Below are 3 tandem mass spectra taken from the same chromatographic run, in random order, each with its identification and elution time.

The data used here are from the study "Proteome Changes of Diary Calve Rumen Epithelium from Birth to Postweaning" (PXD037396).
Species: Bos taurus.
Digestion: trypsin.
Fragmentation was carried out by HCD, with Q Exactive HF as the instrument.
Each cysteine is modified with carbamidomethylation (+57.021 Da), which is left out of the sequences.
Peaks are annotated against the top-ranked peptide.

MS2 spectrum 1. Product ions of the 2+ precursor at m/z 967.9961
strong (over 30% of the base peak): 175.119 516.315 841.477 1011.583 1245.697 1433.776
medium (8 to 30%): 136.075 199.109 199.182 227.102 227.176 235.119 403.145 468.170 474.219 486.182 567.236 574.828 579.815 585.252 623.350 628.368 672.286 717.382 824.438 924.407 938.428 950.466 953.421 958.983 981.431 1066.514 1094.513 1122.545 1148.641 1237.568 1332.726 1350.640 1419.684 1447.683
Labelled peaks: y1 +R = 175.119, y4 +LLD = 516.315, y7 +PLD = 841.477, y9 +GI = 1011.583, y10 +H = 1148.641, y10^2+ = 574.828, y11 +P = 1245.697, y11^2+ = 623.350, y12 +S = 1332.726, y13 +T = 1433.776, y15^2+ +DV = 824.438, b4 = 403.145, b9 = 924.407, b10 +G = 981.431, b11 +I = 1094.513, b14 +PLD = 1419.684, b6-H2O = 585.252, b7-H2O = 672.286, a11 = 1066.514, precursor-H2O^2+ = 958.983, int. LL-CO = 199.182, int. LL = 227.176, int. PH = 235.119
Candidate: GTEDVTSPHGIPLDLLDR, 99%
Eluted at 47.1 min

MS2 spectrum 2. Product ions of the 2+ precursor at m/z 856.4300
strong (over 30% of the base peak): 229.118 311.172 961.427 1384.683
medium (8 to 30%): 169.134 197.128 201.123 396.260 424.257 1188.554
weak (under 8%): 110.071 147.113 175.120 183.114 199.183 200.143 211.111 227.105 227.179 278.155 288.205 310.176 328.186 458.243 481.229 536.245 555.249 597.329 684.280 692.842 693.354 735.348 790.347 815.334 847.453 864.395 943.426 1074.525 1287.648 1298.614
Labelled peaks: y1 +K = 147.113, y2 +M = 278.155, y4 +EE = 536.245, y6 +AQ = 735.348, y8 +PE = 961.427, y9 +I = 1074.525, y10 +N = 1188.554, y11 +V = 1287.648, y12 +P = 1384.683, y12^2+ = 692.842, b2 +EV = 229.118, b3 +V = 328.186, y8-H2O = 943.426, b2-H2O = 211.111, b3-H2O = 310.176, a2 = 201.123, int. VP-CO = 169.134, int. VP = 197.128, int. PE = 227.105, int. PVN = 311.172, int. PVNI = 424.257
Candidate: EVVPVNIPEAQEEMK, 99%
Eluted at 39.5 min

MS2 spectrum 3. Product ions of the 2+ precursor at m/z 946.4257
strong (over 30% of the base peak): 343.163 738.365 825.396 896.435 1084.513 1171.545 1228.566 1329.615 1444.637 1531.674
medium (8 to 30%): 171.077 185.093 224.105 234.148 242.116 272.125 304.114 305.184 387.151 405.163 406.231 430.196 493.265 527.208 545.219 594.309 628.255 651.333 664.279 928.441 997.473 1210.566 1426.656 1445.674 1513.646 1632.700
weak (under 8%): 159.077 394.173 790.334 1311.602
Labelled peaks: y2 +SK = 234.148, y3 +A = 305.184, y4 +T = 406.231, y5 +S = 493.265, y6 +T = 594.309, y7 +G = 651.333, y8 +S = 738.365, y9 +S = 825.396, y10 +A = 896.435, y11 +T = 997.473, y12 +S = 1084.513, y13 +S = 1171.545, y14 +G = 1228.566, y15 +T = 1329.615, y16 +D = 1444.637, y17 +S = 1531.674, b2 +AS = 159.077, b7 = 664.279, y14-H2O = 1210.566, y15-H2O = 1311.602, b3-H2O = 242.116, b4-H2O = 343.163, b5-H2O = 430.196, b6-H2O = 545.219, int. TSD = 304.114, int. TTSD = 405.163
Candidate: ASTTSDTGSSTASSGTSTASK, 99%
Eluted at 7.3 min